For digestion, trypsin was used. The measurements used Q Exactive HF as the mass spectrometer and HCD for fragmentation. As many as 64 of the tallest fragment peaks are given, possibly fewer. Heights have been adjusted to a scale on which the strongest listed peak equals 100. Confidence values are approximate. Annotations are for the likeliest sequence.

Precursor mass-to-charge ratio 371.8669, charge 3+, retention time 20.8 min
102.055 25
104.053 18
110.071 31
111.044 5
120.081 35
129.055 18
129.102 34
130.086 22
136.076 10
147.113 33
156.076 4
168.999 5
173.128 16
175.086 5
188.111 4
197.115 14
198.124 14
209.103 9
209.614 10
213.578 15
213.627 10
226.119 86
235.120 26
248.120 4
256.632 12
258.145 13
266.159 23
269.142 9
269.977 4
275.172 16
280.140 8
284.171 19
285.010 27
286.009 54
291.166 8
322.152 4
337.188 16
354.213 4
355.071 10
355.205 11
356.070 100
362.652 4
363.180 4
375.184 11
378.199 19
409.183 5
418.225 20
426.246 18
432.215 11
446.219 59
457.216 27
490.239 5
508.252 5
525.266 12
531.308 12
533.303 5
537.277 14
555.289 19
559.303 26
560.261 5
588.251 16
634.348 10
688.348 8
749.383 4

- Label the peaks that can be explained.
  {"147.113": "y1 +K", "284.171": "y2 +H", "355.205": "y3 +A", "426.246": "y4 +A", "213.627": "y4^2", "555.289": "y5 +E", "375.184": "b3 +MRS", "446.219": "b4 +A", "559.303": "b5 +L", "688.348": "b6 +E", "129.102": "y1-18", "130.086": "y1-17", "266.159": "y2-18", "537.277": "y5-18", "269.142": "y5-18^2", "418.225": "a4", "531.308": "a5", "280.140": "int AAH", "409.183": "int EAAH", "102.055": "imm. E", "104.053": "imm. M", "110.071": "imm. H"}

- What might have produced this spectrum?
  - MRSALEAAHK [99%]

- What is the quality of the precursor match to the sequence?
  The calculated m/z comes out at 371.8660, for an error of +2.5 ppm.